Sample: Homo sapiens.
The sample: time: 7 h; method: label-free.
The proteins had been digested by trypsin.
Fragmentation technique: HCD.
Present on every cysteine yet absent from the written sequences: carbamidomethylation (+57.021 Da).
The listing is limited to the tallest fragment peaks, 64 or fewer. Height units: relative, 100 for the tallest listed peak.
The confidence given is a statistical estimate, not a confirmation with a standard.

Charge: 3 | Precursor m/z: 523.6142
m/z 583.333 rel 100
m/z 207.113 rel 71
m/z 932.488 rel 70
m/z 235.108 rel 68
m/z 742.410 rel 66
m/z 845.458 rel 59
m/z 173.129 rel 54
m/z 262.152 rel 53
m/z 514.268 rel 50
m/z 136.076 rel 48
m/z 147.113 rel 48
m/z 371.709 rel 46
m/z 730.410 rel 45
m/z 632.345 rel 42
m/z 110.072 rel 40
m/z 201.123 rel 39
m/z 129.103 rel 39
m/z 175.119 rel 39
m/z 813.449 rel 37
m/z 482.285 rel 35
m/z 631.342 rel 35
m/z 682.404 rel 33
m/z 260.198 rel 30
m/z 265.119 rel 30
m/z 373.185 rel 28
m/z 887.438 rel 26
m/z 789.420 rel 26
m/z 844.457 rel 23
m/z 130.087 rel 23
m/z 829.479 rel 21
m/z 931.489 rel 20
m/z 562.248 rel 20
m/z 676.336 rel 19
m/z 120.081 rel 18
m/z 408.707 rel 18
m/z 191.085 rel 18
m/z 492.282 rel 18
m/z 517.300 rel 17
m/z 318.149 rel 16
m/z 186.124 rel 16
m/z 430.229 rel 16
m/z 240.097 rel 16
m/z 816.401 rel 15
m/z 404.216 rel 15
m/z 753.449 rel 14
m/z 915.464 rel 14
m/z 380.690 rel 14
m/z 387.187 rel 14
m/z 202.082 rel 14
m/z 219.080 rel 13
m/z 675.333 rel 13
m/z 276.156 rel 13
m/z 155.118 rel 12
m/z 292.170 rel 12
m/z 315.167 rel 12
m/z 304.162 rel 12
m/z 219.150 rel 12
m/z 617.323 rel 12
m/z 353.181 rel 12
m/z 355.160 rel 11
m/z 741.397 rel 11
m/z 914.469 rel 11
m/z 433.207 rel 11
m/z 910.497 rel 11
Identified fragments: 175.119 (y_1); 482.285 (y_4); 583.333 (y_5); 292.170 (y_5(2+)); 682.404 (y_6); 373.185 (b_7(2+)); 816.401 (b_8); 408.707 (b_8(2+)); 887.438 (b_9); 110.072 (immonium H)
Putative peptide: PIHQGPDAAVTGHIR
Reliability: 90%
Mods: none | Chemical formula: C68H109N23O20 | Calculated monoisotopic mass: 1567.8219 Da | Share of listed intensity explained: 19% | Protein's organism: Homo sapiens | Neutral mass: 1567.821 Da | Residues whose order the peaks leave open: P1-D7, G12-I14